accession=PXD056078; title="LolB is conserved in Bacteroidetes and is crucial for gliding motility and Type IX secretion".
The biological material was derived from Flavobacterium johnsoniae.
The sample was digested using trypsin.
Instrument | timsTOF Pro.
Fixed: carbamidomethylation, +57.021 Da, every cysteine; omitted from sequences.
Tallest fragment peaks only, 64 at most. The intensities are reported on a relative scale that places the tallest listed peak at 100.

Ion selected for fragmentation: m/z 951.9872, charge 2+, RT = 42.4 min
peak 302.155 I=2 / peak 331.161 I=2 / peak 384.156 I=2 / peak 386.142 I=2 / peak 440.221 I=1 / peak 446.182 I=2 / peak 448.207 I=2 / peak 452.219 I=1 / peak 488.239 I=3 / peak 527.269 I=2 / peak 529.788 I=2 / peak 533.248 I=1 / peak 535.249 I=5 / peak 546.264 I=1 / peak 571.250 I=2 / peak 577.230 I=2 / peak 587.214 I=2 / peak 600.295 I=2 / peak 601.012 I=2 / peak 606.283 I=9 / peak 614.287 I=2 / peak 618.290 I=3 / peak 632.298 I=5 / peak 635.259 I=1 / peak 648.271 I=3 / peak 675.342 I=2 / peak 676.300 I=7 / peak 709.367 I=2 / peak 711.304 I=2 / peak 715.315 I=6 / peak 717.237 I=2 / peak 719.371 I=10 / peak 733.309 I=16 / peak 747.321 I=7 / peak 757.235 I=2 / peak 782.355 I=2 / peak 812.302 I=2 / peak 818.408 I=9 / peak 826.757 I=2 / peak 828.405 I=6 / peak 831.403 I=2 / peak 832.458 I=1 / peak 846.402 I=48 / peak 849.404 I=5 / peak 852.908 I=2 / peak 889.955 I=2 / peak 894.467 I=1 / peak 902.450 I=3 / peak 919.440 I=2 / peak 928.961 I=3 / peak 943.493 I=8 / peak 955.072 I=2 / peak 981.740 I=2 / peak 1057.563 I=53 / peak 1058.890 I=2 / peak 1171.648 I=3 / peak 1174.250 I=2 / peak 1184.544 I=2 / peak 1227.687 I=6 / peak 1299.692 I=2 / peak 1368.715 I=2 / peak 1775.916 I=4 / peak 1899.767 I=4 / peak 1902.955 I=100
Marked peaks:
y(4): 448.207
y(5) +S: 535.249
y(6) +A: 606.283
y(7) +I: 719.371
y(8) +I: 832.458
y(11) +PGA: 1057.563
y(13) +GI: 1227.687
y(18)^2: 852.908
y(19)^2 +V: 902.450
b(5): 488.239
b(7) +GM: 676.300
b(8) +G: 733.309
b(9) +I: 846.402
b(15): 1368.715
y(10)-NH3: 943.493
b(8)-H2O: 715.315
b(9)-H2O: 828.405
a(9): 818.408
precursor: 1902.955
internal MGI: 302.155
Best hit: VVDSSGMGIPGAIIASSDAR, 0.99
Mods: none; Mass error: +4.3 ppm; Explained intensity: 75%; Backbone bonds with an ion: 11 of 19; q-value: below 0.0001; Observed mass: 1901.960 Da; Order not shown by the fragments: D3-S5, G6-M7, P10-A12, S17-R20